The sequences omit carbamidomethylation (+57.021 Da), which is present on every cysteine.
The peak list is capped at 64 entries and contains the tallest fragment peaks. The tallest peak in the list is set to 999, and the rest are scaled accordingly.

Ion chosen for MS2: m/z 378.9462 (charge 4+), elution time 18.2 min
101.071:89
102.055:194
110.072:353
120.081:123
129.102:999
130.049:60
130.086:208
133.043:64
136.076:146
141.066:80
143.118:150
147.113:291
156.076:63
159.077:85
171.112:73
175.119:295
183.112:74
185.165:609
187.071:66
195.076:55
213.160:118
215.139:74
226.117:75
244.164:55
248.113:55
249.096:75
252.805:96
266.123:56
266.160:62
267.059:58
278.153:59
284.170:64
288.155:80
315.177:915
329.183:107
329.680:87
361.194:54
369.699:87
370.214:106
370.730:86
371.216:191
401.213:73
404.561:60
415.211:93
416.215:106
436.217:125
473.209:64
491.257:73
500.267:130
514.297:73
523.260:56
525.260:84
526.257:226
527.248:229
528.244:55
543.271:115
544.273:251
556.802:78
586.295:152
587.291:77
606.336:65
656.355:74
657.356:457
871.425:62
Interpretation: DGEVIKDSKQEHK - 99%
PTMs: none; Formula: C63H105N19O24; Theoretical neutral mass: 1511.7580 Da; Error: -1.5 ppm; Matched intensity: 33%; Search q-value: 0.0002; Source protein: Glial fibrillary acidic protein (Gfap, P03995); Residues: 414-426; Protein's organism: Mus musculus; Precursor neutral mass: 1511.756 Da; Order not fixed by the main ion series: D1-E3, S8-E11
What each peak is: 147.113: y1; 284.170: y2; 252.805: y6+++; 871.425: y7; 436.217: y7++; 500.267: y8++; 556.802: y9++; 606.336: y10++; 404.561: y10+++; 129.102: y1-H2O; 130.086: y1-NH3; 266.160: y2-H2O; 523.260: y4-H2O; 369.699: y6-H2O++; 491.257: y8-H2O++; 101.071: Imm-Q; 102.055: Imm-E; 110.072: Imm-H

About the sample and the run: Origin (species): Mus musculus. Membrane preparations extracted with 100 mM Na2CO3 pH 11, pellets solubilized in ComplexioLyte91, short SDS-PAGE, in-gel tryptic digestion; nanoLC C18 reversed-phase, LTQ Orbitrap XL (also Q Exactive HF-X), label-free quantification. Protease for the digest: trypsin.